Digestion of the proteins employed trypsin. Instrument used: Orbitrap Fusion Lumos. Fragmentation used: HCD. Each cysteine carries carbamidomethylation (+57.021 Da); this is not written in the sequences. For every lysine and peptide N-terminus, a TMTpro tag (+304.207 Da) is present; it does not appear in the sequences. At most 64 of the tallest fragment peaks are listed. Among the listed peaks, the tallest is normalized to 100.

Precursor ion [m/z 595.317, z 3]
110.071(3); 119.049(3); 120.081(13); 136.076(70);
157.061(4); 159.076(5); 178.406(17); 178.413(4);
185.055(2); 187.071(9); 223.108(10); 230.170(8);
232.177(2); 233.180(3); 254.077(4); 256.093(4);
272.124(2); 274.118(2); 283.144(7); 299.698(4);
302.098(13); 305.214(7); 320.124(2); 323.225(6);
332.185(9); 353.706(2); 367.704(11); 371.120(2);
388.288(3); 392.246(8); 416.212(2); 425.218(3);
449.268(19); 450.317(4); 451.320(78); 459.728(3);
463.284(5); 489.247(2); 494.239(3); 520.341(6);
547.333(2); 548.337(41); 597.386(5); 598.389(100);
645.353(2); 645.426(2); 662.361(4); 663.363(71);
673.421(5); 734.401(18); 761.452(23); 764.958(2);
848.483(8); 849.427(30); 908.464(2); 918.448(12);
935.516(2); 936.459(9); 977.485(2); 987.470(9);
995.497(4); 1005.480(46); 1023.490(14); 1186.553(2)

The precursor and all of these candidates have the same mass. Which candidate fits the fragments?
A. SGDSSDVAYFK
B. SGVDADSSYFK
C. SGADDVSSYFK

Option B. Per candidate, the matched b and y ions number 8 for A, 15 for B and 12 for C.

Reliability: near certain
Peaks accounted for:
120.081	immonium F
136.076	immonium Y
159.076	int. DA-CO
187.071	int. DA
272.124	int. GVD
299.698	y2++
302.098	int. DAD
305.214	whole tag
392.246	b1
449.268	b2
451.320	y1
520.341	a3
548.337	b3
598.389	y2
645.353	b4-H2O
663.363	b4
734.401	b5
761.452	y3
848.483	y4
849.427	b6
908.464	a7
918.448	b7-H2O
935.516	y5
936.459	b7
995.497	a8
1005.480	b8-H2O
1023.490	b8
1186.553	b9